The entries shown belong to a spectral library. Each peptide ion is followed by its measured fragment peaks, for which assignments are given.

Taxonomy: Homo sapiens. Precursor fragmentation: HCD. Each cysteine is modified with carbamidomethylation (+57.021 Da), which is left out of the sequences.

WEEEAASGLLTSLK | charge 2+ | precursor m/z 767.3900
159.092;999 "immonium W", 1218.658;911 "y12", 889.535;746 "y9", 316.129;665 "b2", 818.498;659 "y8", 960.572;627 "y10", 216.102;581, 130.065;456,
1089.616;447 "y11", 288.134;440 "a2", 170.060;413, 299.103;384, 448.276;371 "y4", 731.466;350 "y7", 1347.699;319 "y13", 561.360;269 "y5",
428.145;248, 445.171;228 "b3", 347.229;213 "y3", 557.188;191, 271.108;176, 110.072;173, 1200.645;170 "y12-H2O", 132.081;165,
147.113;162 "y1", 225.102;153, 253.097;143, 263.139;143, 529.194;137, 120.081;123, 259.093;108 "int. EE", 241.082;106 "int. EE-H2O",
400.150;106, 312.119;98 "int. EEA-H2O", 330.129;96 "int. EEA", 129.102;94 "y1-H2O", 130.086;92 "y1-NH3", 102.055;90 "immonium E", 628.222;89, 244.165;87,
1329.690;86 "y13-H2O", 260.197;86 "y2", 243.113;80, 201.123;76 "int. SL", 388.135;76 "int. EEE", 1071.604;74 "y11-H2O", 187.087;73, 410.134;70,
270.123;65, 370.124;62 "int. EEE-H2O", 574.213;61 "b4", 368.156;60, 674.442;59 "y6", 274.118;58, 193.606;58, 459.171;56 "int. EEEA",
682.273;56, 942.561;53 "y10-H2O", 231.097;53 "int. EE-CO", 193.595;53, 175.119;51, 136.076;50, 173.128;47 "int. SL-CO", 921.477;46
Chance of being right: 99%